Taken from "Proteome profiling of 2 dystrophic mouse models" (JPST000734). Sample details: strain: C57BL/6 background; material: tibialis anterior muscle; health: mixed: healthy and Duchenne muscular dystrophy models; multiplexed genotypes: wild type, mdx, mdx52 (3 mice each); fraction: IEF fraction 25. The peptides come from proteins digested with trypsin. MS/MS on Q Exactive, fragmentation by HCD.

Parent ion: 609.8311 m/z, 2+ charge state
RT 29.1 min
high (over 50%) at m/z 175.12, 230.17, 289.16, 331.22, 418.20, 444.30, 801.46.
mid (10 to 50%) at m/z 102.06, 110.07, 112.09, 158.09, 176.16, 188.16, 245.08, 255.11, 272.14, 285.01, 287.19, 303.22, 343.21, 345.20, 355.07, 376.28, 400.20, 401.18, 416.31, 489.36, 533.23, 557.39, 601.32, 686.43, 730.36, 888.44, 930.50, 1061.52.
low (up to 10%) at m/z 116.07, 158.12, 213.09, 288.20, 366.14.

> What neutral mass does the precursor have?
1217.648 Da, obtained as 2 × (m/z − 1.00728).

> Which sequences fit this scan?
[+229.1629]-TILEDENR (high)

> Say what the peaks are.
- y2+, 289.16
- y1+, 175.12
- tag ion, 230.17
- y3+, 418.20
- b5+, 801.46
- b1+, 331.22
- b2+, 444.30
- y2-NH3+, 272.14
- b3+, 557.39
- b4+, 686.43
- y1-NH3+, 158.09
- a1+, 303.22
- R-NH3 immonium, 112.09
- y4+, 533.23
- y3-NH3+, 401.18
- b6+, 930.50
- a2+, 416.31
- E immonium, 102.06
- y7+, 888.44
- y3-H2O+, 400.20
- internal ED, 245.08
- parent-NH3++, 601.32